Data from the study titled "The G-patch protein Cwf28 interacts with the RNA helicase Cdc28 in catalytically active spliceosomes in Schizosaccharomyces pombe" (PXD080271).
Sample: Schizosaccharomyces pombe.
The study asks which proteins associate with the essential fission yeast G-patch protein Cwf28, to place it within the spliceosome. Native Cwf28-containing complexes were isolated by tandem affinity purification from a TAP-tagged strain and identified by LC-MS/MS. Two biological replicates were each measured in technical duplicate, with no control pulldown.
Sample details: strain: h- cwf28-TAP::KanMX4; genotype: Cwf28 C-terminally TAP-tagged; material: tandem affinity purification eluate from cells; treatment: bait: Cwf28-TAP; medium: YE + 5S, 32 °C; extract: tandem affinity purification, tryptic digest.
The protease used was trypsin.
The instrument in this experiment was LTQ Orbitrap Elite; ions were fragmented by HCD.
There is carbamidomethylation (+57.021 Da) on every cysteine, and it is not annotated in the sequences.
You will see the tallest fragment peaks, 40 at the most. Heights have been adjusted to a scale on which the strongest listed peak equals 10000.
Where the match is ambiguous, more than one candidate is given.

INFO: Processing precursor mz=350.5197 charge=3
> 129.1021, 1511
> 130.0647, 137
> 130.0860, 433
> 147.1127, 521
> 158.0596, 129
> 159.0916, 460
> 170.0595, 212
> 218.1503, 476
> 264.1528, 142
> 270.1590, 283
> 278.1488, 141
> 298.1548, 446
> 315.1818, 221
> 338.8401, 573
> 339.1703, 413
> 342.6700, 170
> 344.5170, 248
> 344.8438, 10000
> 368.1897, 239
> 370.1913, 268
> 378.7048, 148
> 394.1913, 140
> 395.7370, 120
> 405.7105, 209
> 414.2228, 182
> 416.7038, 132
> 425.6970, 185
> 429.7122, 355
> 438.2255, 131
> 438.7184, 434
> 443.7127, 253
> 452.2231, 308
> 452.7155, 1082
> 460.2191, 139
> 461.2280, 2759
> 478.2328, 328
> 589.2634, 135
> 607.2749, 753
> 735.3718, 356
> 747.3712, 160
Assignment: KWKEEMAK 99%
Elemental formula: C47H76N12O13S
Monoisotopic mass: 1048.5376 Da
Error: -0.3 ppm
Cleavages seen: 6 of 7
Source protein: Pre-mRNA-splicing factor cwf4 (cwf4, P87312)
Position in protein: 662-669
Species: Schizosaccharomyces pombe
Precursor neutral mass: 1048.537 Da
Order taken from the database: E5-M6
Matched peaks: 129.1021 [y1-H2O], 130.0860 [y1-NH3], 147.1127 [y1], 159.0916 [imm. W], 218.1503 [y2], 278.1488 [b4-NH3(2+)], 298.1548 [b2-NH3], 315.1818 [b2], 342.6700 [b5-NH3(2+)], 344.5170 [precursor-H2O(3+)], 344.8438 [precursor-NH3(3+)], 368.1897 [y6(2+)], 416.7038 [b6(2+)], 443.7127 [b7-NH3(2+)], 452.2231 [b7(2+)], 452.7155 [y7-NH3(2+)], 460.2191 [y4-H2O], 461.2280 [y7(2+)], 478.2328 [y4], 589.2634 [y5-H2O], 607.2749 [y5], 735.3718 [y6]